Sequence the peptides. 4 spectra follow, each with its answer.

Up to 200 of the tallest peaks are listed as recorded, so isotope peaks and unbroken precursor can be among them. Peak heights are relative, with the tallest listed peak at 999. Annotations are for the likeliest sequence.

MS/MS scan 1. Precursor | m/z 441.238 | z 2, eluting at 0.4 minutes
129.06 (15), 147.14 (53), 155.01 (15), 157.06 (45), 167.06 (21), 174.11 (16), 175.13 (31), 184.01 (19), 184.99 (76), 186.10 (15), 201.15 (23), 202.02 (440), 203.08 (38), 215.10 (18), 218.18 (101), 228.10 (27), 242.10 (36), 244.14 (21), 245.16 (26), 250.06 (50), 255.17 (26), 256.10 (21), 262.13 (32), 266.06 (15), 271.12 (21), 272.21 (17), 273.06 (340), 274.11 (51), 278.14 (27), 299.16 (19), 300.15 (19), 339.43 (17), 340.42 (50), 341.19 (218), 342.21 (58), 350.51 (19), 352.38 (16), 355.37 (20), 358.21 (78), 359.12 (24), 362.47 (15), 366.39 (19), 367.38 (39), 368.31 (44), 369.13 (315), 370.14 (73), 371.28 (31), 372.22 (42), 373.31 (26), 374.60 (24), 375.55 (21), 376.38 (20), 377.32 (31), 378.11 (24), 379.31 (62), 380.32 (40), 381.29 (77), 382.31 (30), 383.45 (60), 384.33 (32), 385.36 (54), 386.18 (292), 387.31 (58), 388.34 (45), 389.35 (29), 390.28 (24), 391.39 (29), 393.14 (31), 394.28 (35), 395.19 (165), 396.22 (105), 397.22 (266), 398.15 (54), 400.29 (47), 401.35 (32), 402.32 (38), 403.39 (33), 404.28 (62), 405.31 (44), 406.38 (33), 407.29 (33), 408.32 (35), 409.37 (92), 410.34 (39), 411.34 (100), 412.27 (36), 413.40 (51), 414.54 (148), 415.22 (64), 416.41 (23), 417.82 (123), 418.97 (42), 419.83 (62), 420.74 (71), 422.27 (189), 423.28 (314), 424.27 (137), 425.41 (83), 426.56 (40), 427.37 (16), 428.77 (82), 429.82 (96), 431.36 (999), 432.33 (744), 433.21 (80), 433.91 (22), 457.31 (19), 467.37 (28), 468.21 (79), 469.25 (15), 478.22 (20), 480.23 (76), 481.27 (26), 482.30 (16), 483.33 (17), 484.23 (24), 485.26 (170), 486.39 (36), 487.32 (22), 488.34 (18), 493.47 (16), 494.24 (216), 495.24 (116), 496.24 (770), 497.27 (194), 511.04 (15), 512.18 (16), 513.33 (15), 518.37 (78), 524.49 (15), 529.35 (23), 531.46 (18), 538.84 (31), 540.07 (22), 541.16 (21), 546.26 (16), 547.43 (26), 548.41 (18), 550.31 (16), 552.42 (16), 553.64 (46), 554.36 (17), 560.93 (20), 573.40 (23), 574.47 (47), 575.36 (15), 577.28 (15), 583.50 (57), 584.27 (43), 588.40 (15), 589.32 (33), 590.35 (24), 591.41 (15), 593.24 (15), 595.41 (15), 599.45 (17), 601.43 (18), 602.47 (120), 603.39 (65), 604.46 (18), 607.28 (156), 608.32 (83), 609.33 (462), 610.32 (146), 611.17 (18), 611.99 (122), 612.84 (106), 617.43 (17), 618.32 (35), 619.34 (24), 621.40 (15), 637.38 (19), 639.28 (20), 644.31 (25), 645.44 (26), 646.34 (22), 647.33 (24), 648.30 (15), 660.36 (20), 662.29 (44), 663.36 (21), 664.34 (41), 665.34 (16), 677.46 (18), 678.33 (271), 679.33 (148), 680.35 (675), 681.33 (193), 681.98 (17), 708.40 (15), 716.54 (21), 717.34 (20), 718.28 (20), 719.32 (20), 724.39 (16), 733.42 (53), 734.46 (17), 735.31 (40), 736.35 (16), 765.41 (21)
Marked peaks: y1 +K 147.14; y3 +YS 397.22; y4 +V 496.24; y5 +I 609.33; y6 +A 680.35; b2 +SN 202.02; b3 +A 273.06; b4 +I 386.18; b5 +V 485.26; b7 +YS 735.31; b2-NH3 184.99; b4-NH3 369.13; b5-NH3 468.21; b7-NH3 718.28; b4-NH3 iso1 370.14; b4 iso1 387.31; y3 iso1 398.15; b5-NH3 iso1 469.25; b5 iso1 486.39; y4 iso1 497.27; y5 iso1 610.32; y6 iso1 681.33; b7 iso1 736.35
Matches:
1. SNAIVYSK (0.99)
Mods: none

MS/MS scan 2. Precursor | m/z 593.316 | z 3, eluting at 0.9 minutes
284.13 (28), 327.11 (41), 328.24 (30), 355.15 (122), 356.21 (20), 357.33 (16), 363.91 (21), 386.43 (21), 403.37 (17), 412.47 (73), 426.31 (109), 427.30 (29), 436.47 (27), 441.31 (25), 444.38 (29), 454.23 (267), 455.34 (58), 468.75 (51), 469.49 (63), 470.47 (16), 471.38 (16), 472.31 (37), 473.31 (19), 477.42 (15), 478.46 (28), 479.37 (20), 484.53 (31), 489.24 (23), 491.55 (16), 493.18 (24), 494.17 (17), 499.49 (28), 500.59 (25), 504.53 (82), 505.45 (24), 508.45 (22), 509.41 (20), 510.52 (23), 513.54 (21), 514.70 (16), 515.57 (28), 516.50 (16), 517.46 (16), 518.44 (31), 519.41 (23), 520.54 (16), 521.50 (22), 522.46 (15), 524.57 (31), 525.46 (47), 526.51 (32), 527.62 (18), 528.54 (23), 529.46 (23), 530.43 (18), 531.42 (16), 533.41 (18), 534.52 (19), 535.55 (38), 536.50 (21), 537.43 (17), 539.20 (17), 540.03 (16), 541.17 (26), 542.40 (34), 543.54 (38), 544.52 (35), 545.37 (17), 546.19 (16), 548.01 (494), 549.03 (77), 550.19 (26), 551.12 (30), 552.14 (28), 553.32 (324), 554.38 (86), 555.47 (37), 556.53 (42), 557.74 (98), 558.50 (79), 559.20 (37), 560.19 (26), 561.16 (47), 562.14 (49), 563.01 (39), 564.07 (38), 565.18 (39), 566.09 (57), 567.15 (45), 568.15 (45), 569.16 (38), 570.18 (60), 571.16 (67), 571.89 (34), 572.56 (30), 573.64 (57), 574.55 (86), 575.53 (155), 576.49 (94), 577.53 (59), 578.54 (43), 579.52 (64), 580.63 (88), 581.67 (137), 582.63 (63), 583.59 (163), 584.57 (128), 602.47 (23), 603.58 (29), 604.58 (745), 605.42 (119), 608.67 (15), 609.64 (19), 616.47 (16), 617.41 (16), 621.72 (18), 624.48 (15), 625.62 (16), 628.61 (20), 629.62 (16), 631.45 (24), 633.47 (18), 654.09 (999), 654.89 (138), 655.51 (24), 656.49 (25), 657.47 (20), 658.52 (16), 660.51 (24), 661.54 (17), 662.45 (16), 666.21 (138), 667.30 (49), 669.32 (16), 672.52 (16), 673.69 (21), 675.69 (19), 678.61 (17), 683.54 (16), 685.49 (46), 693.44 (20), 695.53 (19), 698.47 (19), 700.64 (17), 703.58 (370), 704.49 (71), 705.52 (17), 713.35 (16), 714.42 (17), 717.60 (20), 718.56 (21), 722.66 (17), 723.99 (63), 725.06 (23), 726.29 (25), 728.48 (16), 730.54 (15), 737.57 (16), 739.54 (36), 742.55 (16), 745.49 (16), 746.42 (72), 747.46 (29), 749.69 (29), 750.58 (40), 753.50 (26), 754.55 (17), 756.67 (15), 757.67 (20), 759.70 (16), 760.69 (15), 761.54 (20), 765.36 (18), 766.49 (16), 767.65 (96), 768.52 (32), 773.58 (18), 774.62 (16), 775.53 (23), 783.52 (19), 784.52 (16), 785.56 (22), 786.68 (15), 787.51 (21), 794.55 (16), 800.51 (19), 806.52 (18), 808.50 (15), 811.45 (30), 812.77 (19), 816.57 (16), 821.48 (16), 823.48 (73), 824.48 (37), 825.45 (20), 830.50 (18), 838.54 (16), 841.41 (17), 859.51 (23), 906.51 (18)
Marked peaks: y8 823.48; y10++ +AL 504.53; y11++ +S 548.01; y12++ +I 604.58; y13++ +V 654.09; y14++ +V 703.58; y16++ +GA 767.65; b4-H2O 355.15; b5-H2O 454.23; b6-H2O 553.32; b7-H2O 666.21; b4-H2O iso1 356.21; b5-H2O iso1 455.34; b6-H2O iso1 554.38; b7-H2O iso1 667.30; y8 iso1 824.48
Matches:
1. EDGAVVISALPHQVSGAK (0.99)
Mods: none

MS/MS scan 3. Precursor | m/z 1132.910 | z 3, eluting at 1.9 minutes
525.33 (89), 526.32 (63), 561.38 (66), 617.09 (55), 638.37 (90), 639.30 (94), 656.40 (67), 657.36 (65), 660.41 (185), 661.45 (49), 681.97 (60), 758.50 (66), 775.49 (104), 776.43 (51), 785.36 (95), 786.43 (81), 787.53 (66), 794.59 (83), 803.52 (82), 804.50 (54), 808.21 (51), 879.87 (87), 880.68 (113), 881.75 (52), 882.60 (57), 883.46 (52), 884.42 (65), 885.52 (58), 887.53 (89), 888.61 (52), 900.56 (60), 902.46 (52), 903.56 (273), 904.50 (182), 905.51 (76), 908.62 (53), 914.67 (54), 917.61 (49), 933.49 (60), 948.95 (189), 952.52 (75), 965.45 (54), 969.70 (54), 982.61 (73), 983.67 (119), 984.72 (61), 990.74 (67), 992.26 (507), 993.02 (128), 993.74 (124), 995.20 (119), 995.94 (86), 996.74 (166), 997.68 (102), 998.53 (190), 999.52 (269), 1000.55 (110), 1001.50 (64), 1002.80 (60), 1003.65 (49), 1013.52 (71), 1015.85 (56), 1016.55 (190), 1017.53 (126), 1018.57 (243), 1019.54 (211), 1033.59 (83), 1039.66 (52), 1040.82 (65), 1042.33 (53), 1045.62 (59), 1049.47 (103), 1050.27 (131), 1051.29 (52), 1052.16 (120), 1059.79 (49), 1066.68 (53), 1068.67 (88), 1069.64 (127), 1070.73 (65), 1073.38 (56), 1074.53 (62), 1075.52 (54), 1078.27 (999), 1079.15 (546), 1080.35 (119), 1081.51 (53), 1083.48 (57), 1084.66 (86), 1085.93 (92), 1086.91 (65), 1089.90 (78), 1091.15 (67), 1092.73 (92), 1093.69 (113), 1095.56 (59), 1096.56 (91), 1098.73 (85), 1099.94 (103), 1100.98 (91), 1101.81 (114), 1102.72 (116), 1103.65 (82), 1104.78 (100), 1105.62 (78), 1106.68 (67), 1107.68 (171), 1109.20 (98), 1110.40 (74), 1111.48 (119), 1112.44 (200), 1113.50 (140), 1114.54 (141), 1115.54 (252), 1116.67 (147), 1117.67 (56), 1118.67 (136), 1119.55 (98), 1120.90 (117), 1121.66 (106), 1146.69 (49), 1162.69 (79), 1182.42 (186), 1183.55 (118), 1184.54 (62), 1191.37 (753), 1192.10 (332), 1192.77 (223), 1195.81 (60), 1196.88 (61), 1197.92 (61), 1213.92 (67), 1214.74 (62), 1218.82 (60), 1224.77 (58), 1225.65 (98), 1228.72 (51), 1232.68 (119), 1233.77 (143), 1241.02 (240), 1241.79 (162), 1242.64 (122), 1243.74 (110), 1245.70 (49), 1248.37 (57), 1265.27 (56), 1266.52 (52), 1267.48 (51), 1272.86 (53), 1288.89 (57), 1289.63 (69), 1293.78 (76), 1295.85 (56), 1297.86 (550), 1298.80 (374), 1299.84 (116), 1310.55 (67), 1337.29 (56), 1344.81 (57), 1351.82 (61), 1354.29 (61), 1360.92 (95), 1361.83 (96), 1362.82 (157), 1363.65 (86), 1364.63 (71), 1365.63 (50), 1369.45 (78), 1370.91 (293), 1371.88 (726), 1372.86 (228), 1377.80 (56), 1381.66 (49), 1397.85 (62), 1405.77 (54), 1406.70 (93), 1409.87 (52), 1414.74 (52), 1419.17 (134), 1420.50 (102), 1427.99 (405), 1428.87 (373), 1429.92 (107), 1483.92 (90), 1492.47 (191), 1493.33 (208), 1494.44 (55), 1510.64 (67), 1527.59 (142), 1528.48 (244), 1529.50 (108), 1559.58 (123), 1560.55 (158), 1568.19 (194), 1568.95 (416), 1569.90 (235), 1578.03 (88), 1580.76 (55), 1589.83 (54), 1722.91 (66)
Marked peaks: y5 561.38; y6 +V 660.41; y7 +D 775.49; y8 +K 903.56; y11 +TLD 1232.68; y12 +E 1361.83; y16++ 879.87; y18++ +SH 992.26; y19++ +D 1049.47; y20++ +G 1078.27; y22++ +LL 1191.37; y24++ +NV 1297.86; y26++ +LF 1427.99; y28++ +AQ 1527.59; b6 656.40; b7 +F 803.52; b9 +NV 1016.55; b13 1414.74; b6-H2O 638.37; b6-NH3 639.30; b7-H2O 785.36; b9-H2O 998.53; b9-NH3 999.52; b11-NH3 1225.65; y9 or b19++ 1018.57; y6 iso1 661.45; y7 iso1 776.43; b7 iso1 804.50; y8 iso1 904.50; b9-NH3 iso1 1000.55; b9 iso1 1017.53
Matches:
1. EDVAQLFNVLLGDSHGLNIETLDKDVALDSR (0.99)
Mods: none

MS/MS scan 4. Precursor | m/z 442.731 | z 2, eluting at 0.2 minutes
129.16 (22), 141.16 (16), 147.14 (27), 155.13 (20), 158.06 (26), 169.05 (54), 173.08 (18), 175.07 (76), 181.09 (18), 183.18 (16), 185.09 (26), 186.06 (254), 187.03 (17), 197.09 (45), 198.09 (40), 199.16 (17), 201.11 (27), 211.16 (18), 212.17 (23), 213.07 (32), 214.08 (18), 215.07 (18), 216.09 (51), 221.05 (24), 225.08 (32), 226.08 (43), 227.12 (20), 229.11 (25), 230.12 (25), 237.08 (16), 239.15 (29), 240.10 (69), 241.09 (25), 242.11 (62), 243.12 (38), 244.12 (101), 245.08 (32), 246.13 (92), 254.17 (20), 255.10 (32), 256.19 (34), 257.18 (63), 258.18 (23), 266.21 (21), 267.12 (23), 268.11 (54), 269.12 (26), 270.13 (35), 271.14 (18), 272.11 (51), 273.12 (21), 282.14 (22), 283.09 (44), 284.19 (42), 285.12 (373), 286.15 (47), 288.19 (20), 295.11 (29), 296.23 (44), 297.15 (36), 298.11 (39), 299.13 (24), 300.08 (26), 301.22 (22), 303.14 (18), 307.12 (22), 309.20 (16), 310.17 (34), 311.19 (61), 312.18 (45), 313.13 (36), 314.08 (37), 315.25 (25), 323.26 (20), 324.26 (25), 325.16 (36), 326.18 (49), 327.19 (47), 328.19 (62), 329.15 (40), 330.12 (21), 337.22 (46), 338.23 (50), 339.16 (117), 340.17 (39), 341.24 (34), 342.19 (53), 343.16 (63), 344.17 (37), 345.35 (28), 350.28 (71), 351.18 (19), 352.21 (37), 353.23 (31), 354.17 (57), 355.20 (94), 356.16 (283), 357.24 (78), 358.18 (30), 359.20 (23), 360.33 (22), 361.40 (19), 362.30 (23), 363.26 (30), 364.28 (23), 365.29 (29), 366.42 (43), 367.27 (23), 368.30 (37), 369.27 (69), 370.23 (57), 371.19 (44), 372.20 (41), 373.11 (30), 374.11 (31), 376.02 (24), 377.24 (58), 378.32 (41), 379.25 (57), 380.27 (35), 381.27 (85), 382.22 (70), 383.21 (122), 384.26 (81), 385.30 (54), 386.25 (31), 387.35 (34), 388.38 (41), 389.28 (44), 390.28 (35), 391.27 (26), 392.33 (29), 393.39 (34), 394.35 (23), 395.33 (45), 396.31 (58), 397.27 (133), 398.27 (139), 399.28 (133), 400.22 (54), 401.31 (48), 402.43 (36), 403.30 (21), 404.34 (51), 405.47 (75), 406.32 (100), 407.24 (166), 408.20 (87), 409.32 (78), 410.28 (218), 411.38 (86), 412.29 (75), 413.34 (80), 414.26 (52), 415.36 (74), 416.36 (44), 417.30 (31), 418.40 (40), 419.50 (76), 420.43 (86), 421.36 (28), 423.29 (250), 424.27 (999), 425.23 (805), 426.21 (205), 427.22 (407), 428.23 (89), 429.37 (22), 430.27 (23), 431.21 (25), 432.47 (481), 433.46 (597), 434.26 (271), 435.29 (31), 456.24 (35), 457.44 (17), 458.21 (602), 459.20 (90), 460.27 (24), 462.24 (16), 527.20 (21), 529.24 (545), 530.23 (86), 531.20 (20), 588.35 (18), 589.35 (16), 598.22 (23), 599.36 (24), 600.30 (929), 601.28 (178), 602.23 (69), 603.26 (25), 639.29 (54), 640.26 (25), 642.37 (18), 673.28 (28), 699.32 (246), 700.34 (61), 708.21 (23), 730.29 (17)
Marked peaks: y1 +R 175.07; y2 +A 246.13; y4 +PD 458.21; y5 +A 529.24; y6 +A 600.30; y7 +V 699.32; y8++ +N 407.24; b2 +AN 186.06; b3 +V 285.12; b4 +A 356.16; b5 +A 427.22; b7 +PD 639.29; b2-NH3 169.05; b3-H2O 267.12; b3-NH3 268.11; b4-NH3 339.16; a3 257.18; p-H2O++ 433.46; b4 iso1 357.24; b5 iso1 428.23; y4 iso1 459.20; y5 iso1 530.23; y6 iso1 601.28; b7 iso1 640.26; y7 iso1 700.34
Matches:
1. ANVAAPDAR (0.99)
Mods: none

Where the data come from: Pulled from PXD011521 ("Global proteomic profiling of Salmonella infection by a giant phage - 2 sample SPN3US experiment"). The peptides come from proteins digested with trypsin. Instrument | LTQ Orbitrap Velos. Fragment m/z values are accurate only to about 0.5.